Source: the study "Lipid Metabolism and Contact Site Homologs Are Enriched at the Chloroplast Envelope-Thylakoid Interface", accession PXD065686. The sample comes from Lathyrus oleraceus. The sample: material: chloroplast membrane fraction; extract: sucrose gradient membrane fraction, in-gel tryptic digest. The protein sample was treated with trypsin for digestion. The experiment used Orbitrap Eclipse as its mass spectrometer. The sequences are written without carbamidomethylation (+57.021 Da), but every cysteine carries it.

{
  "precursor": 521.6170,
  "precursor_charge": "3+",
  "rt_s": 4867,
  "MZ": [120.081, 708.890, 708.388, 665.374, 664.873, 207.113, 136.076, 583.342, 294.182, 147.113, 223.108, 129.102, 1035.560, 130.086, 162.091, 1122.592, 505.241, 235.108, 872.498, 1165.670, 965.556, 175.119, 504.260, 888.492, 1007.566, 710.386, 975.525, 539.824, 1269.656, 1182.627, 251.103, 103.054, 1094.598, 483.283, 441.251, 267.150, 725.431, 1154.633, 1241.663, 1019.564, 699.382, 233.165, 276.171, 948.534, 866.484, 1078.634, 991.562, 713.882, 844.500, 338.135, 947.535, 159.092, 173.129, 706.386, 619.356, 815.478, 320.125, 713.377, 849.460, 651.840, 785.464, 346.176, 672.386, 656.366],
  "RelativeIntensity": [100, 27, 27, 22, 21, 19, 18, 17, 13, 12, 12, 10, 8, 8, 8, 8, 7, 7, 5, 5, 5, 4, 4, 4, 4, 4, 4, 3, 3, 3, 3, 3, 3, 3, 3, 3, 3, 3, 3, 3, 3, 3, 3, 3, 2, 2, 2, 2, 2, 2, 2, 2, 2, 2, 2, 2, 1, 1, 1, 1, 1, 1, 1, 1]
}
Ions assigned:
ion	m/z
y1	147.113
y2	294.182
y3	441.251
y6	710.386
y7	866.484
y8	965.556
y8++	483.283
y9	1078.634
y9++	539.824
y10	1165.670
y10++	583.342
y11++	664.873
y12++	708.388
b2	235.108
b10	1122.592
b11	1269.656
y1-H2O	129.102
y1-NH3	130.086
y2-H2O	276.171
y7-NH3	849.460
y8-NH3	948.534
y11-NH3++	656.366
y12-H2O++	699.382
a2	207.113
a10	1094.598
a11	1241.663
int SY-CO	223.108
int SY	251.103
int SYS-H2O	320.125
int SYS	338.135
immonium F	120.081
immonium Y	136.076
y11++ iso1	665.374
y12++ iso1	708.890
What it could be:
* FSYSIVRPTAFFK (prob. 0.99)
Theoretical neutral mass: 1561.8293 Da
Precursor mass error: -0.1 ppm
Cleavages seen: 10 of 12
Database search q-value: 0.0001
Protein: Divinyl chlorophyllide a 8-vinyl-reductase, chloroplastic (KIW84_015046, A0A9D5H074)
Protein positions: 285-297
Species: Pisum sativum
Observed mass: 1561.829 Da